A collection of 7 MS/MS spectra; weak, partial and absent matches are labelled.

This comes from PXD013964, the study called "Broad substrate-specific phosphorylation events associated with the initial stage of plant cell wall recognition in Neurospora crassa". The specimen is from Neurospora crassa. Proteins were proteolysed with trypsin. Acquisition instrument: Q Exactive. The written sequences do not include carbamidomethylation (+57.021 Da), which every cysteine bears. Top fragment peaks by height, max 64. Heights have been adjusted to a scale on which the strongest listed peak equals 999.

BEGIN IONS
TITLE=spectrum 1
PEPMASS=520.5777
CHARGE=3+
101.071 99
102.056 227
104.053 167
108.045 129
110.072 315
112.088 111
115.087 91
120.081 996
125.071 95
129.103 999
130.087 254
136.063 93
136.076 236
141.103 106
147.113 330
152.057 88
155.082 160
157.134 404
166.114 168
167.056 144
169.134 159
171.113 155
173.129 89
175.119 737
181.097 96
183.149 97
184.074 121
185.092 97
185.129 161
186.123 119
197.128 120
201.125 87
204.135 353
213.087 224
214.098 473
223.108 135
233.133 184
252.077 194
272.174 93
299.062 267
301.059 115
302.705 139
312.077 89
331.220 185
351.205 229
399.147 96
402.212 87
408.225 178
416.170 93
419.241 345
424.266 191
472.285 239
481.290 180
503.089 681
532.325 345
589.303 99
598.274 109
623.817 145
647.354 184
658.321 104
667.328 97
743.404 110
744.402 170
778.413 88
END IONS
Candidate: KSS(ph)MAESLLSDRR
Conf.: favoured, 65%
Not ruled out: KS(ph)SMAESLLSDRR (outside chance, 15%); KSSMAESLLS(ph)DRR (outside chance, 5%)
Species: Neurospora crassa
Assigned peaks (first sequence): {"175.119": "y1", "331.220": "y2", "166.114": "y2²⁺", "589.303": "y10²⁺", "623.817": "y11-H3PO4²⁺", "667.328": "y12-H3PO4²⁺", "102.056": "E immonium", "104.053": "M immonium", "112.088": "R-NH3 immonium"}

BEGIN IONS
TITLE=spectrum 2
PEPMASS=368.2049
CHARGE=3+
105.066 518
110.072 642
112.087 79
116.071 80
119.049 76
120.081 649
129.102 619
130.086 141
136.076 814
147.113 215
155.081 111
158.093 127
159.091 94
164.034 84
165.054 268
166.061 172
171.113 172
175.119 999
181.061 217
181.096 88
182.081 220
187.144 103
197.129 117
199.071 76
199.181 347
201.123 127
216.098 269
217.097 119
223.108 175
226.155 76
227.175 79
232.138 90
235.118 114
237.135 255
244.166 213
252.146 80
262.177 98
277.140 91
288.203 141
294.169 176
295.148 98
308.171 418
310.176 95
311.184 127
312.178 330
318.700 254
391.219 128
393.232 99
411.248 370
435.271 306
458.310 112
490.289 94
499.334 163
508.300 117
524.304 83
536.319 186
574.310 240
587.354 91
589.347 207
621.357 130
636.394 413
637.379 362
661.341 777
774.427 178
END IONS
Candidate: SQLLSYVHR
Conf.: secure, 99%
PTMs: none | Precursor error: -0.2 ppm | Species: Neurospora crassa
Assigned peaks: {"175.119": "y1", "312.178": "y2", "411.248": "y3", "574.310": "y4", "661.341": "y5", "774.427": "y6", "216.098": "b2", "158.093": "y1-NH3", "294.169": "y2-H2O", "295.148": "y2-NH3", "199.071": "b2-NH3", "110.072": "H immonium", "112.087": "R-NH3 immonium", "136.076": "Y immonium"}

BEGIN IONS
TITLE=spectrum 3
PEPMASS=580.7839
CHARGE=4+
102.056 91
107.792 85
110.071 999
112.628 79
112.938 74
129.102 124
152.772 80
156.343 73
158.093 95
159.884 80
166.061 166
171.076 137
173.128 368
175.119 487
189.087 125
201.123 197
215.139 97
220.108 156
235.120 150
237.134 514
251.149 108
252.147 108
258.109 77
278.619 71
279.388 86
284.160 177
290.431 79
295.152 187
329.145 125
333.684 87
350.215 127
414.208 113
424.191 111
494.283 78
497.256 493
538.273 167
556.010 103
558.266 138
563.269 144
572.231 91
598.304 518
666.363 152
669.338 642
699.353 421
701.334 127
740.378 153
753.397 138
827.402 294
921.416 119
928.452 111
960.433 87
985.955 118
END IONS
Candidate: VHLEGEEEPHSSHVSHEKPR
Conf.: probable, 90%
PTMs: none | Precursor error: +3.1 ppm | Species: Neurospora crassa
Assigned peaks: {"175.119": "y1", "666.363": "y5", "333.684": "y5²⁺", "753.397": "y6", "699.353": "y12²⁺", "921.416": "y16²⁺", "985.955": "y17²⁺", "556.010": "y19⁴⁺", "237.134": "b2", "350.215": "b3", "158.093": "y1-NH3", "102.056": "E immonium", "110.071": "H immonium"}

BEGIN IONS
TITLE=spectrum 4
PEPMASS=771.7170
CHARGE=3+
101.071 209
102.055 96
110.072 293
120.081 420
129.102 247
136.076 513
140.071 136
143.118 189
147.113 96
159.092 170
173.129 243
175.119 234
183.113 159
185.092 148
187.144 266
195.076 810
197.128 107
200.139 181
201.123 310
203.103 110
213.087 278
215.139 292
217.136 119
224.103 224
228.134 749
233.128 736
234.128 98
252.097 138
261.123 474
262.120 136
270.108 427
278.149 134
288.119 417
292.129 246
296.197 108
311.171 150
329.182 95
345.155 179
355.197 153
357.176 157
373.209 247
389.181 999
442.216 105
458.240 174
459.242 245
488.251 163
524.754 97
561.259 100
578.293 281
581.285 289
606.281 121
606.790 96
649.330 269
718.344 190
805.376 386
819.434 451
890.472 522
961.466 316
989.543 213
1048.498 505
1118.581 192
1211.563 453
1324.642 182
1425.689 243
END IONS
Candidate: ETGLPYQVTLYSGVSHGFAMR
Conf.: secure, 99%
PTMs: none | Precursor error: +1.4 ppm | Species: Neurospora crassa
Assigned peaks: {"175.119": "y1", "581.285": "y5", "718.344": "y6", "805.376": "y7", "961.466": "y9", "1048.498": "y10", "524.754": "y10²⁺", "1211.563": "y11", "606.281": "y11²⁺", "1324.642": "y12", "1425.689": "y13", "288.119": "b3", "213.087": "b2-H2O", "270.108": "b3-H2O", "102.055": "a1", "203.103": "a2", "311.171": "internal QVT-H2O", "329.182": "internal QVT", "389.181": "internal PYQ", "488.251": "internal PYQV", "101.071": "Q immonium", "110.072": "H immonium", "120.081": "F immonium", "136.076": "Y immonium"}

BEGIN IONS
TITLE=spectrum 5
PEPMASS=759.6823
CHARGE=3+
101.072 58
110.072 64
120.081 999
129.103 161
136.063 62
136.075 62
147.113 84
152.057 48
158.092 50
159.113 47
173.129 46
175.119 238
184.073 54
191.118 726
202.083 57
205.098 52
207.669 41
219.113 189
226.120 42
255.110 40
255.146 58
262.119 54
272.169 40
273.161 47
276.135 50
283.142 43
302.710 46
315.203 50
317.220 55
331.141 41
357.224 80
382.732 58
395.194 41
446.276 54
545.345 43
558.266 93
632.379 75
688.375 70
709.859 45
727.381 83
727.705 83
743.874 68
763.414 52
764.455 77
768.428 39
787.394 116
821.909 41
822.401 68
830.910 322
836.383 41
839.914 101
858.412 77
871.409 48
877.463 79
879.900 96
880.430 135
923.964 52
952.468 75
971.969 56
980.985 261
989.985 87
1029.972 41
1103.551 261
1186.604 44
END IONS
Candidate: AFGGSVSSGSRT(ph)PENMSVASLR
Conf.: favoured, 75%
Not ruled out: AFGGSVSSGS(ph)RTPENMSVASLR (outside chance, 20%)
Species: Neurospora crassa
Assigned peaks (first sequence): {"175.119": "y1", "446.276": "y4", "545.345": "y5", "632.379": "y6", "763.414": "y7", "877.463": "y8", "1103.551": "y10", "836.383": "y15²⁺", "879.900": "y16²⁺", "1029.972": "y20²⁺", "219.113": "b2", "276.135": "b3", "158.092": "y1-NH3", "357.224": "y3-H2O", "1186.604": "y11-H3PO4", "743.874": "y14-H3PO4²⁺", "787.394": "y15-H3PO4²⁺", "830.910": "y16-H3PO4²⁺", "880.430": "y17-H3PO4²⁺", "923.964": "y18-H3PO4²⁺", "952.468": "y19-H3PO4²⁺", "980.985": "y20-H3PO4²⁺", "191.118": "a2", "184.073": "internal GGS-H2O", "202.083": "internal GGS", "205.098": "internal FG", "262.119": "internal FGG", "120.081": "F immonium"}

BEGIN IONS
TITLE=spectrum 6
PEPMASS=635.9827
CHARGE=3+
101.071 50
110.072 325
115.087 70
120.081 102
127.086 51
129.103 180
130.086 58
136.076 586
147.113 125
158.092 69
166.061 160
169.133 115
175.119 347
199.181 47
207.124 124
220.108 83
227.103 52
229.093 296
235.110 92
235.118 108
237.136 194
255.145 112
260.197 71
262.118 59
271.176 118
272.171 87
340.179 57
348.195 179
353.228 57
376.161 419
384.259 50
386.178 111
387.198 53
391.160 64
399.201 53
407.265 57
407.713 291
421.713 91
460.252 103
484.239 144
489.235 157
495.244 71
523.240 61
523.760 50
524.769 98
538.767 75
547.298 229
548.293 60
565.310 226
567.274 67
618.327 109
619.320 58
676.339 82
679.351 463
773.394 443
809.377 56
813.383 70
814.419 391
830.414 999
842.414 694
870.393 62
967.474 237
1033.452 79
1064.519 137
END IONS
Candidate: VPRPDNYPHGPEFQPR
Conf.: secure, 99%
PTMs: none | Precursor error: -1.0 ppm | Species: Neurospora crassa
Assigned peaks: {"175.119": "y1", "272.171": "y2", "547.298": "y4", "676.339": "y5", "773.394": "y6", "387.198": "y6²⁺", "830.414": "y7", "967.474": "y8", "484.239": "y8²⁺", "1064.519": "y9", "353.228": "b3", "565.310": "b5", "679.351": "b6", "340.179": "b6²⁺", "842.414": "b7", "421.713": "b7²⁺", "538.767": "b9²⁺", "567.274": "b10²⁺", "158.092": "y1-NH3", "255.145": "y2-NH3", "813.383": "y7-NH3", "523.760": "y9-H2O²⁺", "809.377": "b14-NH3²⁺", "169.133": "a2", "814.419": "a7", "207.124": "internal PH-CO", "227.103": "internal PE", "235.118": "internal PH", "101.071": "Q immonium", "110.072": "H immonium", "120.081": "F immonium", "136.076": "Y immonium"}

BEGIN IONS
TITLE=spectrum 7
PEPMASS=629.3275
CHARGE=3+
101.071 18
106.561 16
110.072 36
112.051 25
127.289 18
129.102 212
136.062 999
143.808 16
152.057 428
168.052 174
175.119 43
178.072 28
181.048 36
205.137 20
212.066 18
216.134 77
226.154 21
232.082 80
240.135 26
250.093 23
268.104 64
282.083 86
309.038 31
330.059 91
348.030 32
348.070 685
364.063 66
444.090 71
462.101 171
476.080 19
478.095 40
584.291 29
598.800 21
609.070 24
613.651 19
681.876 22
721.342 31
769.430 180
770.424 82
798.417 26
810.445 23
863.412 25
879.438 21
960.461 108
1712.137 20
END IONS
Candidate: KPSQTQQKPAAGVDSTSR
Conf.: probable, 90%
PTMs: none | Precursor error: -2.5 ppm | Species: Neurospora crassa
Assigned peaks: {"175.119": "y1", "721.342": "y7", "863.412": "y9", "960.461": "y10", "879.438": "y17²⁺", "226.154": "b2", "798.417": "b7", "101.071": "Q immonium"}